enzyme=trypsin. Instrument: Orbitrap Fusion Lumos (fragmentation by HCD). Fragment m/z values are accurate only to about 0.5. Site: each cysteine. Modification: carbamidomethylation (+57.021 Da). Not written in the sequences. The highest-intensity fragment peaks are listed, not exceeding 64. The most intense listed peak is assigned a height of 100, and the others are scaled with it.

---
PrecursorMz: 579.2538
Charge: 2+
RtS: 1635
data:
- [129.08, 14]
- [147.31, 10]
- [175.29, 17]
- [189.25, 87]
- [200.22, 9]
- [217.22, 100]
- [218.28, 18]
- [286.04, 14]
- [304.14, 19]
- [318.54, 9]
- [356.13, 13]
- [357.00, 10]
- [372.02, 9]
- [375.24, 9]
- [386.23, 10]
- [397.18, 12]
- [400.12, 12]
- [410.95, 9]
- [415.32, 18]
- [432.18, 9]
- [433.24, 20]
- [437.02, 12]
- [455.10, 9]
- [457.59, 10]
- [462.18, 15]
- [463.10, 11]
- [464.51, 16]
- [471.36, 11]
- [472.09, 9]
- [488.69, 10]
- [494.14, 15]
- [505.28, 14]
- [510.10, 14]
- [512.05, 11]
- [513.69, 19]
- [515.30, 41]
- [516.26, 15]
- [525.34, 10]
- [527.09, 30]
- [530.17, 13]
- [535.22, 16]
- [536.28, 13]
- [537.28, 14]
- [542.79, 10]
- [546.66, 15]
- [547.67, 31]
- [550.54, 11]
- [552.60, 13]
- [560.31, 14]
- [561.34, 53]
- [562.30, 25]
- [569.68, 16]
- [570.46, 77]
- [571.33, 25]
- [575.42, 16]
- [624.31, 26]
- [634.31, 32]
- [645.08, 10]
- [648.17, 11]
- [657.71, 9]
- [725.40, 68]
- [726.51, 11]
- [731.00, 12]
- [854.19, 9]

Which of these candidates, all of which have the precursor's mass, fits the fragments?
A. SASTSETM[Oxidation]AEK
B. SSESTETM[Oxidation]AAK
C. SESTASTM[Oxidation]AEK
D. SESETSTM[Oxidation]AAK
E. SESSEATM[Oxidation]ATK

SESETSTM[Oxidation]AAK, option D. Ion types: b and y; matched: 2 for A, 6 for B, 6 for C, 9 for D and 5 for E.

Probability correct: 0.99
Peaks accounted for: 217.22 (b_2); 189.25 (a_2); 570.46 (p-H2O++); 725.40 (y_7); 624.31 (y_6); 433.24 (b_4); 304.14 (b_3); 537.28 (y_5); 471.36 (y_9++); 726.51 (y_7 13C); 147.31 (y_1); 200.22 (y_2-H2O)